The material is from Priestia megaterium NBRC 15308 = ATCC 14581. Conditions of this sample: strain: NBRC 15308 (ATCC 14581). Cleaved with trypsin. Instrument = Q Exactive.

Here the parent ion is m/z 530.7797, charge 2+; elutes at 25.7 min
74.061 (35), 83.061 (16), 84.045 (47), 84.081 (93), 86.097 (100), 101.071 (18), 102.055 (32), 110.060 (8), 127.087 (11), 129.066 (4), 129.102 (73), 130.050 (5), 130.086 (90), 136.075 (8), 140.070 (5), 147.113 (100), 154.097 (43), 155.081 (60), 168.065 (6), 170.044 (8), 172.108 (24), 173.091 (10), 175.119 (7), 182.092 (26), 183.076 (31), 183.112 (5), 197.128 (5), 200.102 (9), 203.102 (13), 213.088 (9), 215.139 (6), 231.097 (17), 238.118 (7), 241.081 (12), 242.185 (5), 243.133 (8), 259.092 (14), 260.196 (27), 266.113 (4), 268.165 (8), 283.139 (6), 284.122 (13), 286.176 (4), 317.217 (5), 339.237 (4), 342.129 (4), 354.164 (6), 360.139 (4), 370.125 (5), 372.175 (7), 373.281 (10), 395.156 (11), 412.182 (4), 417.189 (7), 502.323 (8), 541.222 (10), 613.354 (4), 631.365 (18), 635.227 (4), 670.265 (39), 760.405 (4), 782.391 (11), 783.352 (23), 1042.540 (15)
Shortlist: {"QATEEELIK": "99%"}
Modified residues: none
Monoisotopic mass: 1059.5448 Da
Mass error: +0.0 ppm
Protein match: Imidazolonepropionase (hutI, A0A0B6AFB6)
Location: 124-132
Stretches of unproven order: Q1-A2
Explained peaks:
  147.11 y(1)
  260.20 y(2)
  373.28 y(3)
  502.32 y(4)
  631.37 y(5)
  760.41 y(6)
  200.10 b(2)
  129.10 y(1)-H2O
  130.09 y(1)-NH3
  242.19 y(2)-H2O
  613.35 y(5)-H2O
  182.09 b(2)-H2O
  183.08 b(2)-NH3
  283.14 b(3)-H2O
  284.12 b(3)-NH3
  412.18 b(4)-H2O
  541.22 b(5)-H2O
  670.27 b(6)-H2O
  783.35 b(7)-H2O
  101.07 a(1)
  172.11 a(2)
  155.08 internal AT-H2O
  173.09 internal AT
  203.10 internal TE-CO
  213.09 internal TE-H2O
  215.14 internal EL-CO
  231.10 internal TE
  241.08 internal EE-H2O
  243.13 internal EL
  259.09 internal EE
  342.13 internal TEE-H2O
  354.16 internal EEL-H2O
  360.14 internal TEE
  372.18 internal EEL
  74.06 imm. T
  84.05 imm. E-H2O
  84.08 imm. K-NH3
  86.10 imm. L/I
  102.06 imm. E